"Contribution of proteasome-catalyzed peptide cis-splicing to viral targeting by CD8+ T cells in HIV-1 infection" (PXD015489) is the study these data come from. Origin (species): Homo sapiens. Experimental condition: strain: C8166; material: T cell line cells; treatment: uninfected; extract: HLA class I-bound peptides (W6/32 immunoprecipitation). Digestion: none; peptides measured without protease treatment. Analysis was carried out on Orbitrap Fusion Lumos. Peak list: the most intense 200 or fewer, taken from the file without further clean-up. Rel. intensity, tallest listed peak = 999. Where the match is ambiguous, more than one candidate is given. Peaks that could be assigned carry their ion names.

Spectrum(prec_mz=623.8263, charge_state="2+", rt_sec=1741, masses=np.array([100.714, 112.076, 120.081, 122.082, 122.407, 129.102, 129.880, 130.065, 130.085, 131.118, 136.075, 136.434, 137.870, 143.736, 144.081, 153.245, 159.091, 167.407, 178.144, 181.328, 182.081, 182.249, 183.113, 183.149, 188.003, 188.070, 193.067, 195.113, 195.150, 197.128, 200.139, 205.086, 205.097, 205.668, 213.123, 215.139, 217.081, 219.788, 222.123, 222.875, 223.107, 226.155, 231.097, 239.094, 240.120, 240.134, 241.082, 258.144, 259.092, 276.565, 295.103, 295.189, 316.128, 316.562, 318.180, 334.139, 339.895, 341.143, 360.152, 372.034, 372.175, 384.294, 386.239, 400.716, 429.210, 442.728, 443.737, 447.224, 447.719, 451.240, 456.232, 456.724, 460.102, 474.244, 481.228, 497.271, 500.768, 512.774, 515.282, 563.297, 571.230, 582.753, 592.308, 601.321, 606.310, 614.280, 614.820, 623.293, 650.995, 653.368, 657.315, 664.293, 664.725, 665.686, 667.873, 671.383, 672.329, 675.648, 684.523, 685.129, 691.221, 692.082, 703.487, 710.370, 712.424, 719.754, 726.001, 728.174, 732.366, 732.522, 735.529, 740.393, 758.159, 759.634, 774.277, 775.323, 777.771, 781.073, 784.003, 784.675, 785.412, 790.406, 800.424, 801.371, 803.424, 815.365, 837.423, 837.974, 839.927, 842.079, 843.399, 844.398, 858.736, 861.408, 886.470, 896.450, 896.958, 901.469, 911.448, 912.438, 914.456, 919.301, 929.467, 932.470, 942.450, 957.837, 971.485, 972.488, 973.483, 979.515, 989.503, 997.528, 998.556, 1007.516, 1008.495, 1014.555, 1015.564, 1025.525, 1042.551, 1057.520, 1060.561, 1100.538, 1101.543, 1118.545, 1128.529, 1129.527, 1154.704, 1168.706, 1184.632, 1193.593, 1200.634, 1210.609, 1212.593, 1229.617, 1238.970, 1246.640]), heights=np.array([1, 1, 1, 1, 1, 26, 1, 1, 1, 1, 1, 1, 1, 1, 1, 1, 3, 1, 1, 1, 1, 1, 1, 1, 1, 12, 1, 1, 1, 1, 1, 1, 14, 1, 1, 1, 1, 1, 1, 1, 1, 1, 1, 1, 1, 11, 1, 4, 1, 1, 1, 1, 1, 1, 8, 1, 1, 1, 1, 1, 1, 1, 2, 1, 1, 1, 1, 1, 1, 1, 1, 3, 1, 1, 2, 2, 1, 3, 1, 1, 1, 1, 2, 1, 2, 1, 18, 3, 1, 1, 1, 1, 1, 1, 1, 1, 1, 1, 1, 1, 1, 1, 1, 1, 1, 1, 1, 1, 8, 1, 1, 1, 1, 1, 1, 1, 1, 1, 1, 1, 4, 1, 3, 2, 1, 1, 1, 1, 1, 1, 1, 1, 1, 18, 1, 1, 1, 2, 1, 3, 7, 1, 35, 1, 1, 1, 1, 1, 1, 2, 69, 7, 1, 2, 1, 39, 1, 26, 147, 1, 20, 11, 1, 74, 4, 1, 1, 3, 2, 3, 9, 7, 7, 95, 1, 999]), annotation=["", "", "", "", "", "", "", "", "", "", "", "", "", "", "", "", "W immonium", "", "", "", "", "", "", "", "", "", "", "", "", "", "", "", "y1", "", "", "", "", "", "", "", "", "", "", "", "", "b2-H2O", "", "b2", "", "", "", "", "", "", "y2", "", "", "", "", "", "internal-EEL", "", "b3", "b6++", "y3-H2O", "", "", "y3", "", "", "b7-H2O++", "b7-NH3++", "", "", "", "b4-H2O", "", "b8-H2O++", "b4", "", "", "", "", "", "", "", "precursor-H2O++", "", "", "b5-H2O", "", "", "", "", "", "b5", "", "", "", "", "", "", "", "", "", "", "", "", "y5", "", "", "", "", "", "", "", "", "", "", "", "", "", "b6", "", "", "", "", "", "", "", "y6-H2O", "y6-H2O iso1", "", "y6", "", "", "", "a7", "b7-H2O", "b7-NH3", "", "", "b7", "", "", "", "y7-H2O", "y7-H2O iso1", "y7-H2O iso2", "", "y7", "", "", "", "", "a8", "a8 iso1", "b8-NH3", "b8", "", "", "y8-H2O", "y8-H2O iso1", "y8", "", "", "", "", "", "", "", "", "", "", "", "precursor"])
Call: KEKEREELW
Confidence: high
Modified residues: none
Molecular formula: C55H87N15O18
Precursor error: +2.2 ppm
Share of listed intensity explained: 85%
Bonds covered: 8 of 8
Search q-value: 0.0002
From protein: Serine/threonine-protein phosphatase 2A 56 kDa regulatory subunit epsilon isoform (PPP2R5E, Q16537)
Position in protein: 439-447
Taxon: Homo sapiens
Measured neutral mass: 1245.638 Da
Order taken from the database: none